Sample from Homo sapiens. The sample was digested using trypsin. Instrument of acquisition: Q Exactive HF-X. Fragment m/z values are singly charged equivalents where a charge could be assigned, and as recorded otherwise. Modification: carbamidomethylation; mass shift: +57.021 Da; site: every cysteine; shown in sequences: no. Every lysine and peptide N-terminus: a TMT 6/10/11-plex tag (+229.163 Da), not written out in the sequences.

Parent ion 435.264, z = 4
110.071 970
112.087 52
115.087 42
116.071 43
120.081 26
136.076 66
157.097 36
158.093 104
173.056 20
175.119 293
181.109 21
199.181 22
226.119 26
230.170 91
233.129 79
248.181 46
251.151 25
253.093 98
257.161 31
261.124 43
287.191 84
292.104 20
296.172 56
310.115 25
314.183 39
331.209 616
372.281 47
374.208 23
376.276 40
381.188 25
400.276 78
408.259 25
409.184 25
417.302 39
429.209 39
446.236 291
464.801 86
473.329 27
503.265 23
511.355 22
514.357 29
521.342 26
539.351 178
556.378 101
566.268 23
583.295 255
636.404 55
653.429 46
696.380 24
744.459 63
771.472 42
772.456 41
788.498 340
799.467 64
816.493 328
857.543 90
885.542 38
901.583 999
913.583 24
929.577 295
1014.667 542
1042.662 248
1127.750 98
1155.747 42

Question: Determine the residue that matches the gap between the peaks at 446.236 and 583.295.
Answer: Difference 137.059, in line with histidine (H) (residue mass 137.059).

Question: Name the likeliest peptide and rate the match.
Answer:
1) GLRPYLLIHDGVR | secure, 99%

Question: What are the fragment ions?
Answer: a6 901.583, Imm-H 110.071, y3 331.209, a7 1014.667, a5 788.498, b5 816.493, b6 929.577, y1 175.119, y4 446.236, y5 583.295, b7 1042.662, b3-NH3 539.351, y1-NH3 158.093, b3 556.378, int. HD 253.093, a8 1127.750, whole tag 230.170, b1 287.191, int. PY-CO 233.129, b2 400.276, Imm-Y 136.076, b5-NH3 799.467, b4-NH3 636.404, Imm-R-NH3 112.087, a2 372.281, b4 653.429, int. PY 261.124, b8 1155.747, y3-NH3 314.183, y4-NH3 429.209, int. GV 157.097, y2-NH3 257.161, int. HDGV 409.184, int. HDG 310.115, int. IH 251.151, y6 696.380, y5-NH3 566.268, int. PYL 374.208, int. DG 173.056

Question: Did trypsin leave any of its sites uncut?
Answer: Count: 0.

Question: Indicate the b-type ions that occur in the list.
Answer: b1, b2, b3, b4, b5, b6, b7 and b8.

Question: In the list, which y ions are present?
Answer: y1, y3, y4, y5 and y6.

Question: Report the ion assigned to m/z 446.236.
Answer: mz=446.236; ion=y4; description=the last 4 residues (DGVR), charge 1+